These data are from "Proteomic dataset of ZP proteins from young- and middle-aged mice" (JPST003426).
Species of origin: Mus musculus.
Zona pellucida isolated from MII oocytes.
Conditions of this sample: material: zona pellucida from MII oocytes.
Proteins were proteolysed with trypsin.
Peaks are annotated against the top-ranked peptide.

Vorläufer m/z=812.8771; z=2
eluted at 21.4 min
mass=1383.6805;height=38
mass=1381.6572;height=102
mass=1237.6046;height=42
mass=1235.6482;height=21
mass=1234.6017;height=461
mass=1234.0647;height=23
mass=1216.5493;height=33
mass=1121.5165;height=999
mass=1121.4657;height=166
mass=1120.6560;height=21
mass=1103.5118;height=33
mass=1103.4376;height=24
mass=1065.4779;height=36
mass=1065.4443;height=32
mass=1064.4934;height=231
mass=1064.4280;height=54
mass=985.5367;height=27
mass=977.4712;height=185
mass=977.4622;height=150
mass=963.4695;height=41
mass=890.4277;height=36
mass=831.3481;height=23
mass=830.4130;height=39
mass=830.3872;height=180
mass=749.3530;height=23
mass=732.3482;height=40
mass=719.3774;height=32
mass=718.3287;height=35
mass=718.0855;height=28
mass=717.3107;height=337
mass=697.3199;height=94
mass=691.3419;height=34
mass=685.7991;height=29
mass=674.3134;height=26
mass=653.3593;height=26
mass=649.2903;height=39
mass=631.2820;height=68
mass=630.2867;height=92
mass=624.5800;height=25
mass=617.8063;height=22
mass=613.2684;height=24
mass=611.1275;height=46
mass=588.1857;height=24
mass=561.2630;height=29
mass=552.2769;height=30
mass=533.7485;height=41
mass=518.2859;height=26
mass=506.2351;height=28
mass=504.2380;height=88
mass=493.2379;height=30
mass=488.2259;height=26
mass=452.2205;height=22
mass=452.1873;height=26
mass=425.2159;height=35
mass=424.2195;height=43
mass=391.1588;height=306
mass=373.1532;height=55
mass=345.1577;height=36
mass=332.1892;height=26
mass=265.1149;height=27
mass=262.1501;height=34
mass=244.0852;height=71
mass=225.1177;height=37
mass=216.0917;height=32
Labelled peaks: 1121.5165 = y9, 1234.6017 = y10, 717.3107 = y5, 391.1588 = b3, 1064.4934 = y8, 977.4712 = y7, 1381.6572 = y11, 630.2867 = b6-H2O, 504.2380 = b4, 373.1532 = b3-H2O, 424.2195 = FLY internal, 830.4130 = y6, 890.4277 = b8-H2O, 425.2159 = y3, 691.3419 = y11++, 262.1501 = y2, 1103.5118 = y9-H2O, 561.2630 = b5, 617.8063 = y10++
Sequences that fit:
1. (+57.02)-DAFLGSFLYEYSR, very low, 35%
2. D(+57.02)AFLGSFLYEYSR, very low, 35%
Observed mass: 1623.740 Da